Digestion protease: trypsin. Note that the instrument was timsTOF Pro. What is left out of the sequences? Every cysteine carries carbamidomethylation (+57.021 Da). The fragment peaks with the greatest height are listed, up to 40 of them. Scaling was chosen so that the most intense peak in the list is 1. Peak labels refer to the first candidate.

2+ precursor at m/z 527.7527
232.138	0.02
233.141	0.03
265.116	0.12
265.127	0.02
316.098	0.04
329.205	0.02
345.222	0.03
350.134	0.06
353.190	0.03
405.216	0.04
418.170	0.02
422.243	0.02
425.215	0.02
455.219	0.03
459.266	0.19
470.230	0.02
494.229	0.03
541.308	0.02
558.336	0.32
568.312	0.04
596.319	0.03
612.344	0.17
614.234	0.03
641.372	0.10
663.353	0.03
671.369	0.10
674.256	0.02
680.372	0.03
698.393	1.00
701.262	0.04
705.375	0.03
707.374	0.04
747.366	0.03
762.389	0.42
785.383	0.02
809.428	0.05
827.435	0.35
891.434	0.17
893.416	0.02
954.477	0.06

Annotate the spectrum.
232.138 (y_2), 345.222 (y_3), 459.266 (y_4), 558.336 (y_5), 705.375 (y_6), 353.190 (y_6^2), 762.389 (y_7), 891.434 (y_8), 350.134 (b_3), 541.308 (y_5-17), 641.372 (y_6-64), 698.393 (y_7-64), 827.435 (y_8-64), 265.116 (a_2)

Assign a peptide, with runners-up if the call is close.
YEGM(ox)VNIGR (confident)

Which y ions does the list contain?
y2, y3, y4, y5, y6, y7 and y8.

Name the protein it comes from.
Vitellogenin 3, phosvitinless (vtg3, A0A8C7M1J7, Oncorhynchus mykiss), residues 34 to 42 (other genes whose proteins hold it: 3).

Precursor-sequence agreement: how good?
Taking 527.7529 as the calculated m/z, the error equals -0.5 ppm.

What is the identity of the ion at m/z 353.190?
The ion y_6^2 gives the peak at m/z 353.190; it corresponds to the last 6 residues (MVNIGR), charge 2+.